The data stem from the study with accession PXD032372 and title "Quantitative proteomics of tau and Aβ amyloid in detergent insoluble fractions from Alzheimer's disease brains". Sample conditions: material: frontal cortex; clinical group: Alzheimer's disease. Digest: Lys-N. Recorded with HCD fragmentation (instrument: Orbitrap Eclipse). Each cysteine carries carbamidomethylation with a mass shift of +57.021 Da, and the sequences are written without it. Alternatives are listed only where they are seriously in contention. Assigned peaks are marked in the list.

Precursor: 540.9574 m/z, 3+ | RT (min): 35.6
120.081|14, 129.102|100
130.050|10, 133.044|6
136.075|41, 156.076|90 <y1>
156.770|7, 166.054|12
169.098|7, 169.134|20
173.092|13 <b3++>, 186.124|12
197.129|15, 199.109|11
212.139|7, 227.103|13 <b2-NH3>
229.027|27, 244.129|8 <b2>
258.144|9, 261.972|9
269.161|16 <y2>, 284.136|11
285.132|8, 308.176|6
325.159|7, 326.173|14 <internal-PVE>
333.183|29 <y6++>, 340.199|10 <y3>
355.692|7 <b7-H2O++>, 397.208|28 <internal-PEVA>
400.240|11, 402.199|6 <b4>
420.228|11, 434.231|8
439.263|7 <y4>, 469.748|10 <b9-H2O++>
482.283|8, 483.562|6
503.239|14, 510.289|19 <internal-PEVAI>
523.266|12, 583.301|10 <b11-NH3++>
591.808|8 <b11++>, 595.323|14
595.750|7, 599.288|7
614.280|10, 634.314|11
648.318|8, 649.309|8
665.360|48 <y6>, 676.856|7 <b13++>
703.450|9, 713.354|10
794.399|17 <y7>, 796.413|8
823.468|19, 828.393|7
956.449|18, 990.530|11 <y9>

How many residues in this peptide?
Length: 15 residues.

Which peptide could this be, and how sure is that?
KDTGKTPVEPEVAIH, 0.99

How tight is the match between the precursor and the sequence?
The computed m/z is 540.9579; the error is therefore -0.9 ppm.

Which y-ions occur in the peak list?
y1, y2, y3, y4, y6, y7 and y9.

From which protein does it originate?
Small ribosomal subunit protein uS10 (RPS20, P60866), residues 4 to 18.

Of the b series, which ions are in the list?
b2, b3, b4, b11 and b13.